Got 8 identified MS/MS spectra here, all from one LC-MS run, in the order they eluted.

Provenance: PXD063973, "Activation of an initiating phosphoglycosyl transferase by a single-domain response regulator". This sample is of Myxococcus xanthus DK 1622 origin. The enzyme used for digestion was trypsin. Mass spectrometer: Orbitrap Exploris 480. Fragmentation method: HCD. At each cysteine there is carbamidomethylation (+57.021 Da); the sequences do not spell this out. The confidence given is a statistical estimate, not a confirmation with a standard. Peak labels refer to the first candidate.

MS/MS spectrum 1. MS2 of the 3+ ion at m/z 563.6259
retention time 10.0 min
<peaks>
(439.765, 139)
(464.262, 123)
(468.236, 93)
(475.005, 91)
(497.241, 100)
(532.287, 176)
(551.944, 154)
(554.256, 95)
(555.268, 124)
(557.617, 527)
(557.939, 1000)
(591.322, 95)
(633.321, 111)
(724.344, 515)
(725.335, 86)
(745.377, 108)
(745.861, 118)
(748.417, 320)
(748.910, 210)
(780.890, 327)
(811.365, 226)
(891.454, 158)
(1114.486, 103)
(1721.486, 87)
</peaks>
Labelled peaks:
y7 811.365
y12 2+ 724.344
y13 2+ 780.890
b7 2+ 439.765
b10 2+ 591.322
precursor-H2O 3+ 557.617
Possible peptides:
* KLKLEHESSEMTTR (0.90)
Molecular formula: C70H121N21O25S
Bond coverage: 4 of 13
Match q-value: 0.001
Observed mass: 1687.856 Da

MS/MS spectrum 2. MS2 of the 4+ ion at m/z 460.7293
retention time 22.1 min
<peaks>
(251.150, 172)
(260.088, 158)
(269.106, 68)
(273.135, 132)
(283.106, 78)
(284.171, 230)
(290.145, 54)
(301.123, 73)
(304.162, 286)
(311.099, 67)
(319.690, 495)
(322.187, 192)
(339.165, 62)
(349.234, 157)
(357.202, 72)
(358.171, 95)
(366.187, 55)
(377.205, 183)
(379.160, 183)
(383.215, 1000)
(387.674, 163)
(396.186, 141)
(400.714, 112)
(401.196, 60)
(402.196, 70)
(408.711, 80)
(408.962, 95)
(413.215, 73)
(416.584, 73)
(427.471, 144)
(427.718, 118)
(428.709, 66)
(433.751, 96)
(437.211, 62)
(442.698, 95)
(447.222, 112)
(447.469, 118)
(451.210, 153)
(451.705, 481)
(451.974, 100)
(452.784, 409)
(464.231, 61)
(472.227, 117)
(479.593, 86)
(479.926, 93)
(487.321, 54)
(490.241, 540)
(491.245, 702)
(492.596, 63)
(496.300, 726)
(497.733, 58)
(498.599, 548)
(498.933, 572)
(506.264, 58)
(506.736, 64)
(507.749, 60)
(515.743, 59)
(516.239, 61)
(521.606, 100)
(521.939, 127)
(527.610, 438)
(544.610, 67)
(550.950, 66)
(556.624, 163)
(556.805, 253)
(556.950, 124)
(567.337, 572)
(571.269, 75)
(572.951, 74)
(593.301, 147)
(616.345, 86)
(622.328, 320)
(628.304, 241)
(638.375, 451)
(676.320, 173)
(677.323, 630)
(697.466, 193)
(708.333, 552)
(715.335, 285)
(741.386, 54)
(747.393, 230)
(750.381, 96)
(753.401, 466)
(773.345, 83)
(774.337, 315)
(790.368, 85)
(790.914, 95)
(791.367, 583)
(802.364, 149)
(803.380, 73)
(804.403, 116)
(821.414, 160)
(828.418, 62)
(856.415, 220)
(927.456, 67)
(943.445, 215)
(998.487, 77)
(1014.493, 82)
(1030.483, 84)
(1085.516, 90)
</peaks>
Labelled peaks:
y3 383.215
y4 496.300
y5 567.337
y5 2+ 284.171
y6 638.375
y6 2+ 319.690
y7 753.401
y7 2+ 377.205
y8 2+ 433.751
y13 3+ 479.593
y14 2+ 747.393
y14 3+ 498.599
y15 2+ 790.914
y15 3+ 527.610
y16 3+ 556.624
b3 260.088
y3-NH3 366.187
int. ALH 322.187
y13 3+ isotope 479.926
y14 3+ isotope 498.933
Possible peptides:
* DGSSGGRLEDLDAALHAR (0.99)
Molecular formula: C74H122N26O29
Bond coverage: 10 of 17
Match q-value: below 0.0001
Observed mass: 1838.888 Da

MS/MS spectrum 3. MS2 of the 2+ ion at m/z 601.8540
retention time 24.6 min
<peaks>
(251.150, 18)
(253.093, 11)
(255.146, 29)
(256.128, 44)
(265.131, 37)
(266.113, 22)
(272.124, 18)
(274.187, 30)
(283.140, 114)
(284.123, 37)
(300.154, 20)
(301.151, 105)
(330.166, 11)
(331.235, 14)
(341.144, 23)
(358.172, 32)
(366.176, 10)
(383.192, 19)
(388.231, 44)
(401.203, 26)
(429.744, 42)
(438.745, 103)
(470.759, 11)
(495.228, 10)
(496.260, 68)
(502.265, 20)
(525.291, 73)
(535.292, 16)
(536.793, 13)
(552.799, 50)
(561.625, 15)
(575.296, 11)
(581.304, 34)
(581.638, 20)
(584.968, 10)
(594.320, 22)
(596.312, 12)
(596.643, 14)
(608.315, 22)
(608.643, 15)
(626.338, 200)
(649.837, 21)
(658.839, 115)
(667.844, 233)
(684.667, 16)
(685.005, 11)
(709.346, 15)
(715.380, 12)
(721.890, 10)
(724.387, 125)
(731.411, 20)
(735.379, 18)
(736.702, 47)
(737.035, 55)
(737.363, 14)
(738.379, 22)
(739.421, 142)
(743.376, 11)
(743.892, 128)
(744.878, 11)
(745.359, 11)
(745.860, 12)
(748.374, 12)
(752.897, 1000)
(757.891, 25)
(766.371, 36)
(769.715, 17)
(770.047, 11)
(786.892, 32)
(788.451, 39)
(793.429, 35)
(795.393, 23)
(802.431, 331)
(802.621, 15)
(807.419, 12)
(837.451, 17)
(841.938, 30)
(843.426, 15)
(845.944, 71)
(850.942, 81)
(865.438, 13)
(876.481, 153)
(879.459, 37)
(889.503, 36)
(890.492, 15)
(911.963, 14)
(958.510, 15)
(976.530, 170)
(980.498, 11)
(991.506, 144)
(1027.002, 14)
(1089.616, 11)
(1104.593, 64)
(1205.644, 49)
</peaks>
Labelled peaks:
y3 331.235
y8 788.451
y9 889.503
y10 976.530
y11 1089.616
y11-NH3 2+ 536.793
Possible peptides:
* LLSTGGTLEALK (0.90)
Molecular formula: C53H95N13O18
Bond coverage: 5 of 11
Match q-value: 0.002
Observed mass: 1201.693 Da
Probably co-isolated: NSVGLETLDHLTHNVR/3 at m/z 602.31, with y2 274.187, b3 301.151, b4 358.172, y3 388.231, y4 525.291, y5 626.338, y6 739.421, y7 876.481, y8 991.506, y9 1104.593, y10 1205.644

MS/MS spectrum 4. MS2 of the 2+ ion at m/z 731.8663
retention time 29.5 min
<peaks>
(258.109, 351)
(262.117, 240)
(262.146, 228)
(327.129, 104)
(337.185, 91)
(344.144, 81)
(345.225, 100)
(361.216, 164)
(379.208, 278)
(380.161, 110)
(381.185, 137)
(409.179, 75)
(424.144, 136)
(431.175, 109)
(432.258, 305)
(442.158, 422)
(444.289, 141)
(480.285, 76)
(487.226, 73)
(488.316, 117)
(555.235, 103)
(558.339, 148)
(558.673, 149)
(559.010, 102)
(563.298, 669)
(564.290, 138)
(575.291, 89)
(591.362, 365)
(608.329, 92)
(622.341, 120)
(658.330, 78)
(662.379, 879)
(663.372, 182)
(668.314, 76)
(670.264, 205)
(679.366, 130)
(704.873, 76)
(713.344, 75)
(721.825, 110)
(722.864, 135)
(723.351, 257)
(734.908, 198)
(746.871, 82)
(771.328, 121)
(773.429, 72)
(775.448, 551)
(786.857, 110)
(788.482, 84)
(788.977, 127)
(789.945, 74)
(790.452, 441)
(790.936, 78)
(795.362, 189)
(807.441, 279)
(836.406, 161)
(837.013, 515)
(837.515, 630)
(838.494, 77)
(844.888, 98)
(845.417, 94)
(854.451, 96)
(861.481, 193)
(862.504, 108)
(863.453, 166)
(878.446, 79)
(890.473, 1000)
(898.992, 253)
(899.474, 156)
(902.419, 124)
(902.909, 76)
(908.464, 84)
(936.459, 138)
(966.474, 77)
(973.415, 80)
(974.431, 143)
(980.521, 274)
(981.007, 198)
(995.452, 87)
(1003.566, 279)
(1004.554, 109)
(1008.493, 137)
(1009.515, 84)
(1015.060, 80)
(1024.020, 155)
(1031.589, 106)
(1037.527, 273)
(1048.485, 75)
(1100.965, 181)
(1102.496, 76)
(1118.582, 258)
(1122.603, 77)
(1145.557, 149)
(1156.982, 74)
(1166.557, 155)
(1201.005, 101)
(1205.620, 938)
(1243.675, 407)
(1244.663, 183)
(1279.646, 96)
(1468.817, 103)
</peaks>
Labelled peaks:
y3 361.216
y4 432.258
y5 563.298
y7 775.448
y8 890.473
y9 1003.566
y10 1118.582
y11 1205.620
b2 258.109
b10 1102.496
y12-H2O 2+ 658.330
b3-H2O 327.129
b4-H2O 442.158
b5-H2O 555.235
b6-H2O 670.264
precursor-H2O 2+ 722.864
precursor-NH3 2+ 723.351
int. DLD 344.144
int. SDLD 431.175
Possible peptides:
* EQSDLDLVMAVSR (0.99)
Molecular formula: C60H103N17O23S
Bond coverage: 8 of 12
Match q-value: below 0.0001
Observed mass: 1461.718 Da
Probably co-isolated: FSYAEQPKPDGLAQAFVIGR/3 at m/z 732.05, with y3 345.225, y5 591.362, y7 790.452, y12 1243.675, y14 1468.817

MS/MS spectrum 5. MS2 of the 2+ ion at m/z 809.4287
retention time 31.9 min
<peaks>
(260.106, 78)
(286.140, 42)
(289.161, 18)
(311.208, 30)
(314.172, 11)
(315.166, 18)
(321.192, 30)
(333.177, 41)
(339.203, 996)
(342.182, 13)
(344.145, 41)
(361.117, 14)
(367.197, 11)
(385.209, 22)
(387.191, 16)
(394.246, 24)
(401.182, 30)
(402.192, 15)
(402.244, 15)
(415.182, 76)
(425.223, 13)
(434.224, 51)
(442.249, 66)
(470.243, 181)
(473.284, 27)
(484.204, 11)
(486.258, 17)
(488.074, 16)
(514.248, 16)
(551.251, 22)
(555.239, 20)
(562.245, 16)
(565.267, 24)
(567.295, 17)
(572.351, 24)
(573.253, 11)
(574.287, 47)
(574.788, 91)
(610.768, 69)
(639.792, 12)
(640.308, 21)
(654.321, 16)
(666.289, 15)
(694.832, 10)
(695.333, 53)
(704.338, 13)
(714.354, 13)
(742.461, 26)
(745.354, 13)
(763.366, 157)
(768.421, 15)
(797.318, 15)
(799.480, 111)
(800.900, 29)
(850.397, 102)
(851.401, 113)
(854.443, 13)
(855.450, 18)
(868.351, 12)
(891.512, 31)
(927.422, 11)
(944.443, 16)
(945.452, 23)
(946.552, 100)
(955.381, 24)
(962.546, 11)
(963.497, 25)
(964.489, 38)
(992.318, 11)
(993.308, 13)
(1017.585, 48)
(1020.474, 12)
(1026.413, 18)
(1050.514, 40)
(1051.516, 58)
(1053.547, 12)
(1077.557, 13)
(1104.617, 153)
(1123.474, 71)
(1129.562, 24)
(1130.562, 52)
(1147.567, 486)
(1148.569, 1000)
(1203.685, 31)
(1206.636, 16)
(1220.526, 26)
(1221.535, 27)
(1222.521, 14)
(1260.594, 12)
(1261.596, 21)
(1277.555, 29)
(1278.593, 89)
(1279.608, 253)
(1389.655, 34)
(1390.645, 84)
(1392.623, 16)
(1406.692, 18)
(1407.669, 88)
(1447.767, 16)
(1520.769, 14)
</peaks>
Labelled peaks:
y2 289.161
y3 402.244
y4 473.284
y5 572.351
y7 742.461
y8 799.480
y9 946.552
y10 1017.585
y11 1104.617
y12 1203.685
y14 1447.767
b3 286.140
b4 415.182
b5 514.248
a5 486.258
Possible peptides:
* AVDEVSAFGGIVALNR (0.90)
Molecular formula: C71H116N20O23
Bond coverage: 12 of 15
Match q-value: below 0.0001
Observed mass: 1616.843 Da

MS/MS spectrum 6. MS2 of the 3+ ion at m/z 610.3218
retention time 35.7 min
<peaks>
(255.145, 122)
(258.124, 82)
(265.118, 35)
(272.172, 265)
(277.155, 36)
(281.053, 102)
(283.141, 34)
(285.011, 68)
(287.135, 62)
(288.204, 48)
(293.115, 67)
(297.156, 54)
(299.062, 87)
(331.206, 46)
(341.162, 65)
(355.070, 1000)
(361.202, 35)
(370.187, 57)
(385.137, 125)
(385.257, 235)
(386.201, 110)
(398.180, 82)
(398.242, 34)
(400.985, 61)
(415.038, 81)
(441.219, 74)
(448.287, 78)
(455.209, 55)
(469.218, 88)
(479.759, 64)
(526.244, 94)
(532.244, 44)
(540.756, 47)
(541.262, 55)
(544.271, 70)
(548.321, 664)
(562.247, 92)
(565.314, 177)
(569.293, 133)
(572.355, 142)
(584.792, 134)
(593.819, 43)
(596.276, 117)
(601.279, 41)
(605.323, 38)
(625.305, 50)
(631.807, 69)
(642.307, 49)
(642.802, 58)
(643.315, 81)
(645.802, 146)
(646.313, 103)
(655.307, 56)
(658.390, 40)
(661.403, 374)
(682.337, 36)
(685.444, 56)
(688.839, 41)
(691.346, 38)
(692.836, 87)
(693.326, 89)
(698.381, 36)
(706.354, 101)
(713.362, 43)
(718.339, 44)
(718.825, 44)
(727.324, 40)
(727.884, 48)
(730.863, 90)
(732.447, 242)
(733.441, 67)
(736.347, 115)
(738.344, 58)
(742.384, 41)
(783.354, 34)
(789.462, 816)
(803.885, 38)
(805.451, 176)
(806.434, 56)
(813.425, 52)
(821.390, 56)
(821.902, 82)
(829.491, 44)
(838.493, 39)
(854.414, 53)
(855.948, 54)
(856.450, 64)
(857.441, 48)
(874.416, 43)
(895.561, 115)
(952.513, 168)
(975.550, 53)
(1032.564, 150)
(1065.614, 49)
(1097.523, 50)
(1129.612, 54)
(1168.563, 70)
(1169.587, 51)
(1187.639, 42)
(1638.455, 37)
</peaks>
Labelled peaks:
y2 272.172
y3 385.257
y4 548.321
y5 661.403
y5 2+ 331.206
y6 732.447
y7 789.462
y8 975.550
y9 1032.564
y10 1129.612
y10 2+ 565.314
y11 2+ 593.819
b4 386.201
b6 643.315
b9 854.414
b11 1097.523
b12 1168.563
y2-NH3 255.145
y8-NH3 2+ 479.759
y15-NH3 2+ 813.425
y16-H2O 2+ 856.450
b3-H2O 297.156
b6-H2O 625.305
b7-H2O 682.337
int. AGPG 283.141
int. SQA 287.135
int. PGW 341.162
int. GPGW 398.180
int. PGWGA 469.218
Possible peptides:
* VSQAWAGPGWGALYLPR (0.99)
Molecular formula: C87H125N23O21
Bond coverage: 11 of 16
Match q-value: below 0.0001
Observed mass: 1827.944 Da

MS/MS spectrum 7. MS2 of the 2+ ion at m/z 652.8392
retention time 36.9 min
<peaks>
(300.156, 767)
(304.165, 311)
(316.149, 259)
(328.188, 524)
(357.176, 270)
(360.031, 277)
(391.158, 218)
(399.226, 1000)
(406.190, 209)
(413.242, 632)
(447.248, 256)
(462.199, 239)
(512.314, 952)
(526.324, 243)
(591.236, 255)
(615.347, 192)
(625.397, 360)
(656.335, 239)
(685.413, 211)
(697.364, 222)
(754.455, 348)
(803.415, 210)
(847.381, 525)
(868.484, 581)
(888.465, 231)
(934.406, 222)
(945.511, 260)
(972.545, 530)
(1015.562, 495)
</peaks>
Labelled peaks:
b3 328.188
b4 399.226
b5 512.314
b6 625.397
b8 868.484
b9 1015.562
y8-H2O 888.465
int. IDA 300.156
int. IDAL 413.242
int. ENFA 462.199
Possible peptides:
* VIDALIENFAEA (0.99)
Molecular formula: C59H93N13O20
Bond coverage: 6 of 11
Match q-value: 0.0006
Observed mass: 1303.664 Da

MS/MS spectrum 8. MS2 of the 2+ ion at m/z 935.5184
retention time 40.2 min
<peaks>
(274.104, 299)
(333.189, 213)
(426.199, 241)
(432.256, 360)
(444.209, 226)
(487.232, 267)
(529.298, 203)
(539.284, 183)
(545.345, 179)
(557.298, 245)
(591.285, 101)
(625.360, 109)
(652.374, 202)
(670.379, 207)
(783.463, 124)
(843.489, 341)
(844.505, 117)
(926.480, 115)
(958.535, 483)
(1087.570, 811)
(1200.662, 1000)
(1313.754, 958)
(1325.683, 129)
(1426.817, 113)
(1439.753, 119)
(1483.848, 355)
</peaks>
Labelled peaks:
y3 333.189
y4 432.256
y5 545.345
y8 843.489
y9 958.535
y10 1087.570
y11 1200.662
y12 1313.754
y13 1426.817
y14 1483.848
b3 274.104
b5 444.209
b6 557.298
b7 670.379
b8 783.463
b13 1325.683
b5-H2O 426.199
b6-H2O 539.284
b7-H2O 652.374
a6 529.298
Possible peptides:
* TGDLGLLLEDGQLIVTGR (0.99)
Molecular formula: C81H140N22O28
Bond coverage: 11 of 17
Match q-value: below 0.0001
Observed mass: 1869.022 Da